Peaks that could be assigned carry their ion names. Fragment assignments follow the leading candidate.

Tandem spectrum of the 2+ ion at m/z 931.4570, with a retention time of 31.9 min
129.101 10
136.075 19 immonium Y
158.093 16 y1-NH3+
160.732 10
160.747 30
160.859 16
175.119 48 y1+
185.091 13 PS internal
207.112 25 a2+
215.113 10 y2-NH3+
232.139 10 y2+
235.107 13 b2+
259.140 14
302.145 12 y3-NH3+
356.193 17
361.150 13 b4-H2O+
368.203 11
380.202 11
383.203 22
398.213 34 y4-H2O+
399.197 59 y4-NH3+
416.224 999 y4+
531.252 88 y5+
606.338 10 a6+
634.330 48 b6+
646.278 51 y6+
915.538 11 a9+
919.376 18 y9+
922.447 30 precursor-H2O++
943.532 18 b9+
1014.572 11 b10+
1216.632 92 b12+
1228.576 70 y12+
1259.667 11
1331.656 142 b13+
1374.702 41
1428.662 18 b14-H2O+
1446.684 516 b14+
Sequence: AYSGVRPLVASDDDPSGR [99%]
Modifications: none; Elemental formula: C78H124N24O29; Mass error: +1.5 ppm; Share of listed intensity explained: 93%; Cleavages seen: 9 of 17; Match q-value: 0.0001; From protein: Anaerobic glycerol-3-phosphate dehydrogenase subunit A (glpA, P0A9C1); Observed mass: 1860.899 Da; Residues the ladder does not order: A1-Y2, S3-R6, P7-V9, S11-D12, P15-S16

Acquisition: Sample origin: Escherichia coli. Digestion protease: trypsin. Instrument: Q Exactive (fragmentation by HCD).